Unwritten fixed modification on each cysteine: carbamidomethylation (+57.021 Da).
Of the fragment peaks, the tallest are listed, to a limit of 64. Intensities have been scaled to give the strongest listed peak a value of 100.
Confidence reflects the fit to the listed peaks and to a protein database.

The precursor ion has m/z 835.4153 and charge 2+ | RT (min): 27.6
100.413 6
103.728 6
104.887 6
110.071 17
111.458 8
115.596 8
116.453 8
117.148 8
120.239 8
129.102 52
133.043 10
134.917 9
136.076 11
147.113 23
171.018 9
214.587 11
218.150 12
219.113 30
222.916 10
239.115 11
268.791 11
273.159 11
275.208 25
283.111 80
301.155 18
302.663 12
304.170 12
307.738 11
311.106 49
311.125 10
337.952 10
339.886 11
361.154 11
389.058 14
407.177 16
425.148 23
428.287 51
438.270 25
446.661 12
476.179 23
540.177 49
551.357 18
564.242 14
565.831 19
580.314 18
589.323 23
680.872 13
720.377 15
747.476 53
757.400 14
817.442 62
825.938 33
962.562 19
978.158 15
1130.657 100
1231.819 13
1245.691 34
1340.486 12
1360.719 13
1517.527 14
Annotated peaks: y(1) +K 147.11 | y(2) +K 275.21 | y(3) +Y 438.27 | y(4) +L 551.36 | y(6) +PV 747.48 | y(8) +TN 962.56 | y(10) +PA 1130.66 | y(10)²⁺ 565.83 | y(11) +D 1245.69 | b(2) +M(ox)Y 311.11 | b(3) +N 425.15 | b(4) +D 540.18 | y(1)-H2O 129.10 | b(4)-CH4SO 476.18 | a(2) 283.11 | Imm-Y 136.08
What it could be:
1. M(ox)YNDPATNPVLYKK [0.99]
Calculated monoisotopic mass: 1668.8181 Da; Precursor error: -1.3 ppm; Bonds covered: 9 of 13; Precursor neutral mass: 1668.816 Da

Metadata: Organism of origin: Prevotella intermedia ATCC 25611 = DSM 20706. Sample conditions: strain: ATCC 25611; medium: brain-heart infusion and tryptic soy broth with hemin, vitamin K and cysteine; time: 24 h growth. Digested with trypsin. Spectra from Orbitrap Fusion Lumos.